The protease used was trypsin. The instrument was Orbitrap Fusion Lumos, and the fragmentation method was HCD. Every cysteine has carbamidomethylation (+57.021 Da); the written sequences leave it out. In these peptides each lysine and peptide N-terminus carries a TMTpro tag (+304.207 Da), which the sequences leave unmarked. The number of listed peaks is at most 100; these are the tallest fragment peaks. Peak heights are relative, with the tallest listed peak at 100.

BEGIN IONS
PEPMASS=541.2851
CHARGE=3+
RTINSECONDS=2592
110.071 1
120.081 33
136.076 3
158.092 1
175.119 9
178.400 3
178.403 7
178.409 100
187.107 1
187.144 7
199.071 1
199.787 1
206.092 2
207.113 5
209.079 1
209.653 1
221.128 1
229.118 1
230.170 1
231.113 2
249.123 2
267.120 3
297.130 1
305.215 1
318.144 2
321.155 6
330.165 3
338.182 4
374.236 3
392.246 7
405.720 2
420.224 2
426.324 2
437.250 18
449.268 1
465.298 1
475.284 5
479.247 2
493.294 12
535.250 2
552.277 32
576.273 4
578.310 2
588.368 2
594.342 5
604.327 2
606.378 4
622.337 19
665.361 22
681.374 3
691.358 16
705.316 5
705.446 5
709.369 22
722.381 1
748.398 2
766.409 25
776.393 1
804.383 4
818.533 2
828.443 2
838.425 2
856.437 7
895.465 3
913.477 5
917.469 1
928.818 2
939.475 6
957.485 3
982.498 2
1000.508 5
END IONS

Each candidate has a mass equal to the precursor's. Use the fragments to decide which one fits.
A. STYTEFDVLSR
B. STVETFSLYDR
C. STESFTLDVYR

C
Ion matches (b and y): 3 for A, 3 for B and 14 for C.

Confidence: 99%
Marked peaks: 175.119 y1, 338.182 y2, 437.250 y3, 552.277 y4, 665.361 y5, 766.409 y6, 913.477 y7, 1000.508 y8, 392.246 b1, 493.294 b2, 622.337 b3, 709.369 b4, 856.437 b5, 957.485 b6, 158.092 y1-NH3, 321.155 y2-NH3, 420.224 y3-NH3, 535.250 y4-NH3, 748.398 y6-H2O, 895.465 y7-H2O, 982.498 y8-H2O, 475.284 b2-H2O, 604.327 b3-H2O, 691.358 b4-H2O, 838.425 b5-H2O, 939.475 b6-H2O, 465.298 a2, 594.342 a3, 681.374 a4, 828.443 a5, 221.128 int FT-CO, 229.118 int LD, 231.113 int FT-H2O, 249.123 int FT, 330.165 int TLD, 120.081 immonium F, 136.076 immonium Y, 305.215 cleaved tag